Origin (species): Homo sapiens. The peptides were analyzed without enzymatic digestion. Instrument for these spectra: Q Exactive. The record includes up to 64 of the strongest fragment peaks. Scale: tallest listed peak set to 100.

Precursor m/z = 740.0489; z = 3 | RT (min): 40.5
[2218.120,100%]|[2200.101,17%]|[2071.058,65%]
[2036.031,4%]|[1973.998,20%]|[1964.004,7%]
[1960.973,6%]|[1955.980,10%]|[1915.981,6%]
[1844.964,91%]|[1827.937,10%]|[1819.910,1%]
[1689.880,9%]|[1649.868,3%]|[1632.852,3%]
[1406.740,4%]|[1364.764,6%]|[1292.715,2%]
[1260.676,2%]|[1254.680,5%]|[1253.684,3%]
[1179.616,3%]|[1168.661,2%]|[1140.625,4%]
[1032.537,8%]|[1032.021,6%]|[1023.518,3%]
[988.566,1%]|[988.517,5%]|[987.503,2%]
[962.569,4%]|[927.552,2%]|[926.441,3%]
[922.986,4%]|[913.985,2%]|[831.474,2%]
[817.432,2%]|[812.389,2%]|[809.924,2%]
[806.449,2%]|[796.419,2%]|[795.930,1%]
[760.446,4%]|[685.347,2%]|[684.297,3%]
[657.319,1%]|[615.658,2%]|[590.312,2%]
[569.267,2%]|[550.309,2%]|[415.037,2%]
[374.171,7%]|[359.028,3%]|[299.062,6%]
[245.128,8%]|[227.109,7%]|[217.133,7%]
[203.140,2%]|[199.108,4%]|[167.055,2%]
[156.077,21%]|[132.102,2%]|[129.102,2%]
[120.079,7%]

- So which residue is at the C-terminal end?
  Histidine (H).

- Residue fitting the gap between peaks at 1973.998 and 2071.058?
  Peak-to-peak difference 97.060; matches proline (P), residue mass 97.053.

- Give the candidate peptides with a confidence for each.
  #1 FPEPNPRVIELNKDENVAH | 99%

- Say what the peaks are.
  120.079	imm(F)
156.077	y1+
217.133	a2+
245.128	b2+
374.171	b3+
569.267	y5+
590.312	b10++
615.658	y16+++
684.297	y6+
812.389	y7+
817.432	y14++
913.985	y16-H2O++
922.986	y16++
926.441	y8+
987.503	y17++
1023.518	b18-NH3++
1032.021	b18++
1179.616	b10+
1292.715	b11+
1406.740	b12+
1632.852	b14-NH3+
1649.868	b14+
1827.937	y16-NH3+
1844.964	y16+
1955.980	y17-H2O+
1973.998	y17+
2071.058	y18+
2218.120	parent+